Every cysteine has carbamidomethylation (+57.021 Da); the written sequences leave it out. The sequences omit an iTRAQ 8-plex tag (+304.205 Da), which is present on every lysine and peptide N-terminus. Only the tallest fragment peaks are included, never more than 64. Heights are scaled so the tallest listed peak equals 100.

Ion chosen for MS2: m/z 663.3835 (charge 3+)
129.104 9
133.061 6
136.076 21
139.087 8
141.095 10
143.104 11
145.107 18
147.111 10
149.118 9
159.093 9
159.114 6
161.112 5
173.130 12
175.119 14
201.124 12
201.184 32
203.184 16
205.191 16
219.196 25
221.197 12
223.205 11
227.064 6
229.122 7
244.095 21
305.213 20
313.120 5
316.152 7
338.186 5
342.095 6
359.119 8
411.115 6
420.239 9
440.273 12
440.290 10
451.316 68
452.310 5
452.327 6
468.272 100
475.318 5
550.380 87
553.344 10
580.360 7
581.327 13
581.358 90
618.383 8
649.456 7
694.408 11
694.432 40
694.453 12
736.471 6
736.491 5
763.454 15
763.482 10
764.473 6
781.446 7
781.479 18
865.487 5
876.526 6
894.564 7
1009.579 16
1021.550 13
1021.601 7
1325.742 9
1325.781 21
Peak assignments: 451.316 y1 | 550.380 y2 | 649.456 y3 | 736.491 y4 | 468.272 b1 | 581.358 b2 | 694.453 b3 | 781.479 b4 | 894.564 b5 | 1009.579 b6 | 763.454 b4-H2O | 440.273 a1 | 173.130 internal IS-CO | 201.124 internal IS | 316.152 internal SLD | 359.119 internal DQD | 136.076 immonium Y | 305.213 whole tag
Candidate: YIISLDQDSVVK
Confidence: 0.99
Theoretical neutral mass: 1987.1451 Da
Matched intensity: 51%
Bonds covered: 10 of 11
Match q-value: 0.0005
Taxon: Felis catus

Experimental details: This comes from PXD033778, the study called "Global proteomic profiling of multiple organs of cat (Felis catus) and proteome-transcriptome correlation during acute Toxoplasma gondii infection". The analysed material came from Felis catus. Experimental condition: time: 7 days post-infection. The digest was prepared with trypsin. Instrument used: TripleTOF 5600.